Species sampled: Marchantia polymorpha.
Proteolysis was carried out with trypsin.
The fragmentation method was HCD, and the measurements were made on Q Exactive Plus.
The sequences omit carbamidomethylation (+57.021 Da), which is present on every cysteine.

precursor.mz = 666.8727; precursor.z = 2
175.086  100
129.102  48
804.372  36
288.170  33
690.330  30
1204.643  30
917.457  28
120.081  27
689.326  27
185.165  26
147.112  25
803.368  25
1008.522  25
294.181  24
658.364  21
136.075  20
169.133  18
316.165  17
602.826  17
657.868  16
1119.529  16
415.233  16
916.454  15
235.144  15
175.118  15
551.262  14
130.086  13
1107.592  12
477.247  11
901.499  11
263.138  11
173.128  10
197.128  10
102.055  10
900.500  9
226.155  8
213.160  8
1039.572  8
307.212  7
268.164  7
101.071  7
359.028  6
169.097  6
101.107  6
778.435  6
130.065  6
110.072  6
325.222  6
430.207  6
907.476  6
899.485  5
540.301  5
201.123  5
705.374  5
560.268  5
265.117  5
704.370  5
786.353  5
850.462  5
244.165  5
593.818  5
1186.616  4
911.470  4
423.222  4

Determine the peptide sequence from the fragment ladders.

The neutral mass of the precursor (m/z 666.8727, 2+) is 1331.731 Da.

In the y series, reading runs from the C-terminus and begins at water plus a proton (19.018):
y1 147.112: +128.094 = K
y2 294.181: +147.069 = F
y3 423.222: +129.041 = E
y(n) 778.435: +355.213 = a gap, not read here
y(n) 907.476: +129.041 = E
y(n) 1008.522: +101.046 = T
y(n) 1107.592: +99.070 = V
y(n) 1204.643: +97.051 = P
Subtract the last y ion from the whole peptide (MH+): 128.10 = K

Starting from a proton (1.007), the b series reads from the N-terminus:
b2 226.155: +225.148 = a mass that would fit K + P
b3 325.222: +99.067 = V
b(n) 1039.572: +714.350 = a gap, not read here
MH+ - H2O - last b ion: 275.16 = a mass that would fit F + K

Together the steps give KPVTE{355.213}EFK, with each open stretch written as its mass.

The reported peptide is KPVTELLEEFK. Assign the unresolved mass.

355.213 = LLE (calculated 355.211)
Calculated mass 1331.734 Da; observed 1331.731 Da.

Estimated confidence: very high
Ion assignments: 101.11 -> a1 | 102.06 -> imm E | 120.08 -> imm F | 129.10 -> y1-H2O | 130.09 -> y1-NH3 | 147.11 -> y1 | 226.16 -> b2 | 294.18 -> y2 | 307.21 -> b3-H2O | 325.22 -> b3 | 423.22 -> y3 | 540.30 -> internal PVTEL | 593.82 -> b10(2+) | 602.83 -> y10(2+) | 657.87 -> precursor-H2O(2+) | 658.36 -> precursor-NH3(2+) | 778.44 -> y6 | 907.48 -> y7 | 1008.52 -> y8 | 1039.57 -> b9 | 1107.59 -> y9 | 1204.64 -> y10